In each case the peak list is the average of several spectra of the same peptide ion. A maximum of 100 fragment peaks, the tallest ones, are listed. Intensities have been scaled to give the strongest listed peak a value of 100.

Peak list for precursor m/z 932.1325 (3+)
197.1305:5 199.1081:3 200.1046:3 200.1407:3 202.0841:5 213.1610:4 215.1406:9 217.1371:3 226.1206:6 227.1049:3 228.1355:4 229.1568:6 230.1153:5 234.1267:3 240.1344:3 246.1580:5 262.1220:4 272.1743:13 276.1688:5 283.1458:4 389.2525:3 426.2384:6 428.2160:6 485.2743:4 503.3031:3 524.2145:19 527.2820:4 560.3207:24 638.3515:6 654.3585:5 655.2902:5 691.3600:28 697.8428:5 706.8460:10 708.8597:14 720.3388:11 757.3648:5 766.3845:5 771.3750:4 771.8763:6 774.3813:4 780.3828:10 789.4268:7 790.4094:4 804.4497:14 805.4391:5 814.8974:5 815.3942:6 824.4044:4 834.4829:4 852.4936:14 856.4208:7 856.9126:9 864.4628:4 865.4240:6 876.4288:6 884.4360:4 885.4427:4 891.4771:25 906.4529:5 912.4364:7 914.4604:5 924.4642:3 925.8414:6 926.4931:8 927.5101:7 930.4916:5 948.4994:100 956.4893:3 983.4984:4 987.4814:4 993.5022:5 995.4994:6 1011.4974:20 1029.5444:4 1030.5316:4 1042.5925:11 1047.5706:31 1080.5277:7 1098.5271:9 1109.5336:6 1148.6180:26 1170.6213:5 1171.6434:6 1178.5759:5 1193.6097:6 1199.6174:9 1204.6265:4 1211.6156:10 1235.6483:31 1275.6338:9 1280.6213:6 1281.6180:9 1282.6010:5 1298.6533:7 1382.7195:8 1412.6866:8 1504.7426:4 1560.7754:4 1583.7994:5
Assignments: 276.1688 (y2+ +TR), 389.2525 (y3+ +L), 503.3031 (y4+ +N), 560.3207 (y5+ +G), 691.3600 (y6+ +M), 804.4497 (y7+ +L), 891.4771 (y8+ +S), 948.4994 (y9+ +G), 1047.5706 (y10+ +V), 1148.6180 (y11+ +T), 1235.6483 (y12+ +S), 1382.7195 (y13+ +F), 1583.7994 (y15+ +SN), 655.2902 (b5+), 912.4364 (b8+ +GSL), 1011.4974 (b9+ +V), 1098.5271 (b10+ +S), 1211.6156 (b11+ +L), 1298.6533 (b12+ +S), 1412.6866 (b13+ +N), 706.8460 (b13++), 780.3828 (b14++ +F), 930.4916 (y9-H2O+), 1030.5316 (y10-NH3+), 1080.5277 (b10-H2O+), 1193.6097 (b11-H2O+), 1280.6213 (b12-H2O+), 1281.6180 (b12-NH3+), 697.8428 (b13-H2O++), 771.3750 (b14-H2O++), 771.8763 (b14-NH3++), 814.8974 (b15-H2O++), 815.3942 (b15-NH3++), 865.4240 (b16-H2O++), 987.4814 (b19-NH3++), 1109.5336 (b21-NH3++), 884.4360 (a8+), 983.4984 (a9+), 197.1305 (int. LT-H2O), 200.1407 (int. NL-CO), 202.0841 (int. SN), 213.1610 (int. LV), 215.1406 (int. LT), 228.1355 (int. NL), 234.1267 (int. NF-CO), 262.1220 (int. NF), 885.4427 (a8+ 13C), 1282.6010 (b12-NH3+ 13C)
Candidates, best first:
1. Q(pyro)YKDHGSLVSLSNFSTVGSLMGNLTR (firm)
Modifications: cyclisation to pyroglutamate on Q1
Calculated monoisotopic mass: 2793.3756 Da
Intensity explained: 62%
Protein: Type II NADH:quinone oxidoreductase (ndh, P00393)
Residues: 358-383
Protein's organism: Escherichia coli
Residues the ladder does not order: Q1-H5, G6-L8, T25-R26

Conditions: The sample was taken from Escherichia coli. The fragmentation method was HCD.